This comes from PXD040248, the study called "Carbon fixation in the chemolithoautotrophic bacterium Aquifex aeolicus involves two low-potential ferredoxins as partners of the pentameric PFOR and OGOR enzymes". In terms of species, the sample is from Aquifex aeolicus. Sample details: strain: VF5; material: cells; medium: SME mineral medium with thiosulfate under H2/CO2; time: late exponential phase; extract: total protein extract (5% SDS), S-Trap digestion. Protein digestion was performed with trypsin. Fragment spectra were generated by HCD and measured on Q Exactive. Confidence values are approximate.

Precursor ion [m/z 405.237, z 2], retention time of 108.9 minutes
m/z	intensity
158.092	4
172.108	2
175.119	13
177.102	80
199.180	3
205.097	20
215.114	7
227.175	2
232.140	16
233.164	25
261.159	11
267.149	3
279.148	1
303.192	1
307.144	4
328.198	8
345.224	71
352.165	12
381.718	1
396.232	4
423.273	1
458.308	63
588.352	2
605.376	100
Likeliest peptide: GFFIIGR
Confidence in the match: almost certain, 99%
Mods: none; Backbone bonds with an ion: 5 of 6; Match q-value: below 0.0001; Protein: citrate synthase (unknown stereospecificity) (gltA, O66541); Location: 209-215; Order not shown by the fragments: G1-F2
Peaks accounted for:
158.092	4	y1-NH3
172.108	2	none
175.119	13	y1
177.102	80	a2
199.180	3	internal II-CO
205.097	20	b2
215.114	7	y2-NH3
227.175	2	internal II
232.140	16	y2
233.164	25	internal FI-CO
261.159	11	internal FI
267.149	3	none
279.148	1	none
303.192	1	y5 2+
307.144	4	none
328.198	8	y3-NH3
345.224	71	y3
352.165	12	b3
381.718	1	none
396.232	4	precursor-H2O 2+
423.273	1	none
458.308	63	y4
588.352	2	y5-NH3
605.376	100	y5